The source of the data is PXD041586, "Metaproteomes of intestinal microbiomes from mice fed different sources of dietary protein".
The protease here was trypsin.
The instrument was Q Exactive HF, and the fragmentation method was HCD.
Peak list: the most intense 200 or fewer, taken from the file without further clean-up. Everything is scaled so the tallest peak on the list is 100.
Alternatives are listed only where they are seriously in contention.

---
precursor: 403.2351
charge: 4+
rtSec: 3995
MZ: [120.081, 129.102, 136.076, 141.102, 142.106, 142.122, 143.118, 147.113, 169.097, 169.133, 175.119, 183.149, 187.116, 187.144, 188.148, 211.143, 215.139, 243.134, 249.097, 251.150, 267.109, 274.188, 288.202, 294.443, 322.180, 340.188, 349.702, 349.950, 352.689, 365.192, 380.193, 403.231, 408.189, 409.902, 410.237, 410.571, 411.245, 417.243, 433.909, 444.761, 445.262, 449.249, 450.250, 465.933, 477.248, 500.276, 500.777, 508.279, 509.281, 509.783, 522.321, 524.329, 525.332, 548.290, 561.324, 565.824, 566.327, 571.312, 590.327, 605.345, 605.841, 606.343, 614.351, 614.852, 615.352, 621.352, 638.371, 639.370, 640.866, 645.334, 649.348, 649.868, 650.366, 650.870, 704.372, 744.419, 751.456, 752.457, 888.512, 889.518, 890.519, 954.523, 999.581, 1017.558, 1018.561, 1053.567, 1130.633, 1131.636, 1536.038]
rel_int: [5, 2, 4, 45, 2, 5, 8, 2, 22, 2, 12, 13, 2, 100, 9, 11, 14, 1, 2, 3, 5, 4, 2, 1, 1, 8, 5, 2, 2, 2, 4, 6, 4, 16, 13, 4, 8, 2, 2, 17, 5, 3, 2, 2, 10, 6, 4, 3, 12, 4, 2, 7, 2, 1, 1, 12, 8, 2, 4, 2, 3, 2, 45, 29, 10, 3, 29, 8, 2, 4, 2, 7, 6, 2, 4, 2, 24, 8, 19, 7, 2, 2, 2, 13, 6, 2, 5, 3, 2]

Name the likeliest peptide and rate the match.
TLPAPLEHINLHVR (0.99)

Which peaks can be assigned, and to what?
internal-PA-CO (141.102); internal-PA-CO M+1 (142.106); internal-PA (169.097); y1 (175.119); internal-LP-CO (183.149); a2 (187.144); a2 M+1 (188.148); internal-LP (211.143); b2 (215.139); internal-LE (243.134); internal-EH-H2O (249.097); internal-HI (251.150); internal-EH (267.109); y2 (274.188); internal-PLE (340.188); y12^4 (349.702); y12^4 M+1 (349.950); internal-HIN (365.192); internal-LEH (380.193); parent^4 (403.231); y10^3 (409.902); y10^3 M+1 (410.237); y10^3 M+2 (410.571); y3 (411.245); y7^2 (444.761); y7^2 M+1 (445.262); y12^3 (465.933); internal-PLEH (477.248); y8-H2O^2 (500.276); y8-H2O^2 M+1 (500.777); internal-PAPLE (508.279); y8^2 (509.281); y8^2 M+1 (509.783); y4 (524.329); y4 M+1 (525.332); y9^2 (565.824); y9^2 M+1 (566.327); internal-PLEHI (590.327); y10-H2O^2 (605.345); y10-NH3^2 (605.841); y10-NH3^2 M+1 (606.343); y10^2 (614.351); y10^2 M+1 (614.852); y10^2 M+2 (615.352); y5 (638.371); y5 M+1 (639.370); y11-H2O^2 (640.866); internal-PAPLEH (645.334); y11^2 (649.868); y11^2 M+1 (650.366); y11^2 M+2 (650.870); internal-PLEHIN (704.372); y6 (751.456); y6 M+1 (752.457); y7 (888.512); y7 M+1 (889.518); y7 M+2 (890.519); y8 (1017.558); y8 M+1 (1018.561); y9 (1130.633); y9 M+1 (1131.636)